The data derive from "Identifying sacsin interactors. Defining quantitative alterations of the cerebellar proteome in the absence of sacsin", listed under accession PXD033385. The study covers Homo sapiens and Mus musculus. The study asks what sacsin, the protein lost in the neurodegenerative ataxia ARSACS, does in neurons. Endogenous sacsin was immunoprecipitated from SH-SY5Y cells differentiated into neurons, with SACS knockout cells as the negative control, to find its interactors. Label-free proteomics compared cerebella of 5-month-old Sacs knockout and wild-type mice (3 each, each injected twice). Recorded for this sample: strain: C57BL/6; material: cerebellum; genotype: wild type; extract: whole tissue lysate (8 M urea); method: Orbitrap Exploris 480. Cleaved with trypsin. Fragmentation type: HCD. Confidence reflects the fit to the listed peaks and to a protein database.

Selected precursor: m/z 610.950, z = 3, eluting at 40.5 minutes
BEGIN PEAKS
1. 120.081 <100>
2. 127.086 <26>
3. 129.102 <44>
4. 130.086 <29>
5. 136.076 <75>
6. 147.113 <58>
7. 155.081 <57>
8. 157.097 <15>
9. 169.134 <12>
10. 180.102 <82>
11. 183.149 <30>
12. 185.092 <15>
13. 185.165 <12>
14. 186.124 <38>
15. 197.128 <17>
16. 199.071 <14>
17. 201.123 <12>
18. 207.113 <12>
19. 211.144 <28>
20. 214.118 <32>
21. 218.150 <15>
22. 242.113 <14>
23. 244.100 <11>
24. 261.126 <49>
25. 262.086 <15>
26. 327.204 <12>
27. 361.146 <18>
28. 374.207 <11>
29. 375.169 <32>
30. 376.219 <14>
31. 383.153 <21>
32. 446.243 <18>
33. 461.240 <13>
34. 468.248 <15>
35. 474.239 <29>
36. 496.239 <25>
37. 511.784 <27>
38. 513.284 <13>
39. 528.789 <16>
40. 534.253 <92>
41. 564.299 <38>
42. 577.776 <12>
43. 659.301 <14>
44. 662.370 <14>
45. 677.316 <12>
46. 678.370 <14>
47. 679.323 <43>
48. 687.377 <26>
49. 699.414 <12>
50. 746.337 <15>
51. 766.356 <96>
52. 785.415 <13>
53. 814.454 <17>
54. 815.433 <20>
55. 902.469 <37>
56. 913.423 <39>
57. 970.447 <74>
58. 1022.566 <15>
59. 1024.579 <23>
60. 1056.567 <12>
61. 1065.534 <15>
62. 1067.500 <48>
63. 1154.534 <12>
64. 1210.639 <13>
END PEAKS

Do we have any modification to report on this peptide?
No modification to report.

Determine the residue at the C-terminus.
Lysine, symbol K.

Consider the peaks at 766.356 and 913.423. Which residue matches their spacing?
The gap amounts to 147.067; the matching residue is phenylalanine (F) at residue mass 147.068.

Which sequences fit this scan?
ESSPLYSPGFSDSTSAAK
Confidence: almost certain

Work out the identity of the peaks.
- 147.113: y1
- 218.150: y2
- 376.219: y4
- 564.299: y6
- 679.323: y7
- 766.356: y8
- 913.423: y9
- 970.447: y10
- 1067.500: y11
- 534.253: y11++
- 1154.534: y12
- 577.776: y12++
- 659.301: y13++
- 677.316: b6
- 129.102: y1-H2O
- 130.086: y1-NH3
- 201.123: y2-NH3
- 180.102: y4-NH3++
- 375.169: y8-NH3++
- 199.071: b2-H2O
- 383.153: b4-H2O
- 496.239: b5-H2O
- 746.337: b7-H2O
- 127.086: int. PG-CO
- 155.081: int. PG
- 157.097: int. SP-CO
- 183.149: int. PL-CO
- 185.092: int. SP
- 211.144: int. PL
- 242.113: int. SPG
- 374.207: int. PLY
- 461.240: int. SPLY
- 120.081: F immonium
- 136.076: Y immonium

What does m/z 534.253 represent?
Ion: y11++. m/z: 534.253. Corresponds to the last 11 residues (PGFSDSTSAAK), charge 2+.

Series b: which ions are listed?
b6.